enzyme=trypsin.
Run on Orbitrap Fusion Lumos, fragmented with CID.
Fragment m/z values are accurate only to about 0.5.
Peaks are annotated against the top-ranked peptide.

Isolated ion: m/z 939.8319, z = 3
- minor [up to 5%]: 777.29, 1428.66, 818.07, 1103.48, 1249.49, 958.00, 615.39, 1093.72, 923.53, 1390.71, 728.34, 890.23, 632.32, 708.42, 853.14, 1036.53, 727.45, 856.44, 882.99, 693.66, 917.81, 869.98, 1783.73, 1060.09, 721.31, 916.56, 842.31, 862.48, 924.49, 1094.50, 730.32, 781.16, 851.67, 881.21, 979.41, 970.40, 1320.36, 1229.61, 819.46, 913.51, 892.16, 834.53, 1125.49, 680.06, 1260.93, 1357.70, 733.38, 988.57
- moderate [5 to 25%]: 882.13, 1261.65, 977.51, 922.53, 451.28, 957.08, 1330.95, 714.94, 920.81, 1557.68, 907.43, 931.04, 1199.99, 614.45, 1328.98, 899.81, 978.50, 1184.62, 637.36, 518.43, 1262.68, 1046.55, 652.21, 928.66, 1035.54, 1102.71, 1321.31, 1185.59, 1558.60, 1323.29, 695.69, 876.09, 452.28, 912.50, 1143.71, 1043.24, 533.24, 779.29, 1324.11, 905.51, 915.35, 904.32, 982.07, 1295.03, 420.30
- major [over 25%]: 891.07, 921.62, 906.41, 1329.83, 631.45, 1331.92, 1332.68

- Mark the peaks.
  y1 +K(tmtpro): 451.28
y3 +IY: 727.45
y4 +E: 856.44
y7 +AQE: 1184.62
y13^2: 920.81
y15^2 +ED: 1043.24
y18^2 +LVT: 1199.99
b1 +(tmtpro)-D: 420.30
b2 +L: 533.24
b4 +VT: 733.38
b5 +E: 862.48
b6 +D: 977.51
b10: 1390.71
b13^2 +NEA: 853.14
b17^2: 1102.71
y1 isotope: 452.28
y7 isotope: 1185.59

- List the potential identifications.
  1. (tmtpro)-DLVTEDTGVRNEAQEEIYK(tmtpro), probability 0.99

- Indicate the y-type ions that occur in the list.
  y1, y3, y4, y7, y13, y15 and y18.